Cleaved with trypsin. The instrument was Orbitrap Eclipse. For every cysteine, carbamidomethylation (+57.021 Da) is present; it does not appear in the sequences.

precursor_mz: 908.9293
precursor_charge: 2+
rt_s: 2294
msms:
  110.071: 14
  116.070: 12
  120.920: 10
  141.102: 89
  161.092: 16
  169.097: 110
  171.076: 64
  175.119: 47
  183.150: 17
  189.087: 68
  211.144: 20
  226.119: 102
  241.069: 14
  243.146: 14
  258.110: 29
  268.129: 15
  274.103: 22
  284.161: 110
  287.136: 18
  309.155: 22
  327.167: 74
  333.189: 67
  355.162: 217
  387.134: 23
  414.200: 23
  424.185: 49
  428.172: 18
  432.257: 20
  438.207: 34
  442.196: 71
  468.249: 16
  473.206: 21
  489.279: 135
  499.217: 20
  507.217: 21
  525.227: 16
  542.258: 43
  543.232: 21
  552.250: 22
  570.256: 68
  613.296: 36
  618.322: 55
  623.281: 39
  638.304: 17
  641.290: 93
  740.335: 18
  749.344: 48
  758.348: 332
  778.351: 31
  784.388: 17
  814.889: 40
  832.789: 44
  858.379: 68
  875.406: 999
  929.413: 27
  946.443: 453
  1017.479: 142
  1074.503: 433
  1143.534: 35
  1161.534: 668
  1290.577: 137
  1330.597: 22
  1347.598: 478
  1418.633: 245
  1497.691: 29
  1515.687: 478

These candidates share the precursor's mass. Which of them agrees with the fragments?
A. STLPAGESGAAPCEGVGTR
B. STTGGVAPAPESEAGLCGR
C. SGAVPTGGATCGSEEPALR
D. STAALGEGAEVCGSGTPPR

A fits best. Ion matches (b and y): 18 for A, 3 for B, 1 for C and 5 for D.

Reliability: firm
Marked peaks: y1 = 175.119 | y3 = 333.189 | y4 = 432.257 | y5 = 489.279 | y6 = 618.322 | y7 = 778.351 | y8 = 875.406 | y9 = 946.443 | y10 = 1017.479 | y11 = 1074.503 | y12 = 1161.534 | y13 = 1290.577 | y14 = 1347.598 | y15 = 1418.633 | y16 = 1515.687 | y16²⁺ = 758.348 | y17²⁺ = 814.889 | b2 = 189.087 | y8-NH3 = 858.379 | y9-NH3 = 929.413 | y16-H2O = 1497.691 | y16-H2O²⁺ = 749.344 | b2-H2O = 171.076 | b3-H2O = 284.161 | a2 = 161.092 | internal PA-CO = 141.102 | internal PA = 169.097 | internal LP-CO = 183.150 | internal LP = 211.144 | internal PAG = 226.119 | internal AGE = 258.110 | internal GES = 274.103 | internal SGAA = 287.136 | internal PAGE = 355.162 | internal PCE = 387.134 | internal PAGES = 442.196 | internal PAGESG = 499.217